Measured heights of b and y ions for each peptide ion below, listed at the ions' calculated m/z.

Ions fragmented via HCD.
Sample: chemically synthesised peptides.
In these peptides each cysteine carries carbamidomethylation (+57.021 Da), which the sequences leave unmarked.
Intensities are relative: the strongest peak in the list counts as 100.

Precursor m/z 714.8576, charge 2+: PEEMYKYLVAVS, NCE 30
106.050	11	y1
205.118	74	y2
227.103	100	b2
276.155	8	y3
356.145	100	b3
471.207	15	b7²⁺
487.186	61	b4
527.749	29	b8²⁺
577.284	29	b9²⁺
612.802	67	b10²⁺
650.249	98	b5
662.336	8	b11²⁺
778.344	38	b6
779.466	7	y7
941.407	30	b7
1054.491	42	b8
1073.570	6	y9
1153.560	48	b9
1202.613	9	y10
1224.597	99	b10

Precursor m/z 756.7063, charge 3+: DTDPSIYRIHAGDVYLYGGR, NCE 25
217.082	12	b2
289.162	4	y3
332.109	11	b3
429.162	2	b4
452.225	11	y4
565.309	12	y5
599.796	18	b10²⁺
604.296	9	y11²⁺
629.278	4	b6
635.315	12	b11²⁺
663.826	5	b12²⁺
721.339	19	b13²⁺
728.373	25	y6
738.889	7	y13²⁺
770.873	14	b14²⁺
820.421	28	y14²⁺
827.441	14	y7
852.405	9	b15²⁺
876.963	12	y15²⁺
908.947	4	b16²⁺
920.479	25	y16²⁺
942.468	5	y8
969.005	100	y17²⁺
999.489	19	y9
1026.519	23	y18²⁺
1061.526	5	b9
1070.526	19	y10

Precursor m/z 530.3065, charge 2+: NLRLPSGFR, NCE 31
175.119	68	y1
228.134	22	b2
282.150	7	y5²⁺
322.187	3	y2
338.692	4	y6²⁺
379.209	25	y3
384.235	34	b3
416.743	6	y7²⁺
473.285	19	y8²⁺
497.319	18	b4
563.294	100	y5
676.378	65	y6
738.426	33	b7
885.494	38	b8

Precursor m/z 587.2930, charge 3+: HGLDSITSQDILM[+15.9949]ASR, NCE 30
175.119	13	y1
195.088	5	b2
262.151	16	y2
297.157	15	y5²⁺
308.172	5	b3
333.188	30	y3
362.685	24	b7²⁺
423.199	23	b4
480.223	58	y4
510.231	60	b5
527.744	11	b10²⁺
569.282	4	y10²⁺
593.308	100	y5
623.315	68	b6
724.362	41	b7
793.380	13	b15²⁺
811.394	18	b8
821.419	74	y7
939.453	4	b9
949.477	15	y8
1036.509	24	y9
1054.480	60	b10
1137.557	5	y10
1167.564	5	b11

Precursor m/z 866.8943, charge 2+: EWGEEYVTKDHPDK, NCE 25
147.113	13	y1
316.129	16	b2
359.193	100	y3
496.251	60	y4
502.193	12	b4
611.278	21	y5
631.236	14	b5
680.823	10	y11²⁺
709.333	46	y12²⁺
739.373	14	y6
793.842	50	b13²⁺
802.373	52	y13²⁺
840.421	55	y7
893.368	10	b7
939.489	37	y8
994.415	7	b8
1102.553	60	y9
1231.595	37	y10
1237.537	45	b10
1360.638	8	y11
1374.596	59	b11
1417.659	34	y12

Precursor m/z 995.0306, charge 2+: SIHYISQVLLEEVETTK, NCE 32
147.113	7	y1
248.160	8	y2
338.182	100	b3
349.208	13	y3
464.748	3	b8²⁺
478.251	15	y4
501.246	57	b4
577.319	12	y5
577.832	3	b10²⁺
614.330	20	b5
688.369	2	y12²⁺
701.362	6	b6
706.362	10	y6
829.420	6	b7
835.404	12	y7
894.973	15	y15²⁺
928.489	14	b8
948.488	13	y8
1041.573	10	b9
1061.573	16	y9
1160.641	10	y10
1288.699	4	y11
1375.731	30	y12
1412.742	3	b12
1488.816	23	y13
1651.879	15	y14

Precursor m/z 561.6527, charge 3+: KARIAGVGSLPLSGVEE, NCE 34
148.060	100	y1
277.103	36	y2
356.240	2	b3
376.171	3	y3
420.756	11	b9²⁺
477.298	79	b10²⁺
520.225	3	y5
525.825	39	b11²⁺
582.367	25	b12²⁺
597.383	2	b6
625.883	13	b13²⁺
654.393	66	b14²⁺
696.452	5	b7
703.928	26	b15²⁺
730.362	3	y7
753.473	3	b8
768.449	8	b16²⁺
840.505	8	b9
953.589	39	b10
1050.642	2	b11
1163.726	2	b12
1307.779	3	b14

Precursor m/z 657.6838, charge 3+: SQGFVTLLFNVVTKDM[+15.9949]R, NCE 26
175.119	2	y1
216.098	34	b2
273.119	9	b3
322.154	9	y2
420.188	6	b4
437.181	2	y3
489.755	2	y8²⁺
519.256	3	b5
563.290	6	y9²⁺
619.832	8	y10²⁺
666.324	3	y5
676.374	8	y11²⁺
726.898	33	y12²⁺
765.392	4	y6
776.432	34	y13²⁺
846.472	14	b8
849.966	11	y14²⁺
864.461	2	y7
878.477	100	y15²⁺
978.504	3	y8
1125.572	3	y9
1238.656	2	y10

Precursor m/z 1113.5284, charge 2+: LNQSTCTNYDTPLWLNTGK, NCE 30
147.113	5	y1
204.134	21	y2
228.134	24	b2
305.182	28	y3
356.193	27	b3
419.225	71	y4
443.225	11	b4
532.309	84	y5
544.273	5	b5
704.303	6	b6
718.388	56	y6
805.351	5	b7
831.472	5	y7
919.394	5	b8
928.525	100	y8
999.965	5	y17²⁺
1029.573	40	y9
1144.600	43	y10
1197.484	4	b10
1298.532	6	b11
1307.663	29	y11
1421.706	33	y12
1522.754	21	y13
1682.784	15	y14
1783.832	11	y15
1870.864	10	y16

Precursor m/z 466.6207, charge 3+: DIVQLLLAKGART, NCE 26
229.118	15	b2
328.187	2	b3
358.724	3	y7²⁺
404.225	3	y4
415.266	4	y8²⁺
471.808	13	y9²⁺
532.320	2	y5
535.838	31	y10²⁺
585.372	100	y11²⁺
603.357	3	y6
716.441	3	y7
829.525	2	y8
942.609	2	y9

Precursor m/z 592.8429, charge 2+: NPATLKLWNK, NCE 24
147.113	14	y1
212.103	33	b2
261.156	19	y2
283.140	20	b3
384.188	16	b4
447.235	15	y3
487.295	23	y8²⁺
497.272	7	b5
519.790	3	b9²⁺
535.821	100	y9²⁺
560.319	23	y4
625.367	7	b6
688.414	24	y5
738.451	11	b7
801.498	23	y6
902.546	54	y7
924.530	13	b8
973.583	22	y8
1038.573	13	b9

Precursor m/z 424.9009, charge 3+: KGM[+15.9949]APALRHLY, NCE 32
167.083	11	b3²⁺
182.081	100	y1
295.165	24	y2
333.159	6	b3
351.208	6	y5²⁺
404.196	28	b4
421.239	19	b8²⁺
432.224	9	y3
435.253	54	y7²⁺
470.772	20	y8²⁺
489.769	52	b9²⁺
546.311	13	b10²⁺
588.325	19	y4
701.409	19	y5
772.446	22	y6
841.471	7	b8
869.499	50	y7
940.536	13	y8